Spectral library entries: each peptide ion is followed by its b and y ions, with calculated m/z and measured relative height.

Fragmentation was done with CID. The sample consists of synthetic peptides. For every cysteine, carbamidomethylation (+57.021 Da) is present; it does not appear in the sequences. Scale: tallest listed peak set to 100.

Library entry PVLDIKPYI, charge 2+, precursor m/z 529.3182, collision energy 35
{197.128, 34.01} = b2, {260.660, 6.00} = y4++, {295.165, 2.00} = y2, {310.213, 11.00} = b3, {392.218, 18.01} = y3
{425.239, 34.01} = b4, {431.258, 2.00} = y7++, {463.771, 23.00} = b8++, {520.313, 31.01} = y4, {538.324, 8.00} = b5
{633.397, 32.01} = y5, {666.419, 9.00} = b6, {748.424, 32.01} = y6, {861.508, 100.00} = y7, {926.535, 9.00} = b8
{960.576, 7.00} = y8

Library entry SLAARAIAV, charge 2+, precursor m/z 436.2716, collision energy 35
{189.123, 48.00} = y2, {201.123, 30.00} = b2, {272.160, 7.00} = b3, {302.207, 2.00} = y3, {336.214, 7.00} = y7++
{342.214, 6.00} = b7++, {343.198, 3.00} = b4, {373.245, 2.00} = y4, {377.732, 39.99} = b8++, {392.756, 1.00} = y8++
{499.299, 4.00} = b5, {529.346, 6.00} = y5, {570.336, 6.00} = b6, {600.383, 15.00} = y6, {671.420, 87.01} = y7
{683.420, 100.00} = b7, {754.457, 43.99} = b8

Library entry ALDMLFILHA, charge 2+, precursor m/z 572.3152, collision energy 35
{185.128, 5.00} = b2, {227.114, 13.00} = y2, {300.155, 11.00} = b3, {340.198, 14.00} = y3, {431.196, 12.00} = b4
{453.282, 36.01} = y4, {480.255, 3.00} = y8++, {527.791, 100.00} = b9++, {536.797, 8.00} = y9++, {544.280, 62.01} = b5
{600.350, 62.99} = y5, {691.348, 31.01} = b6, {713.434, 23.00} = y6, {804.432, 18.99} = b7, {844.475, 11.00} = y7
{917.516, 21.00} = b8, {959.502, 43.99} = y8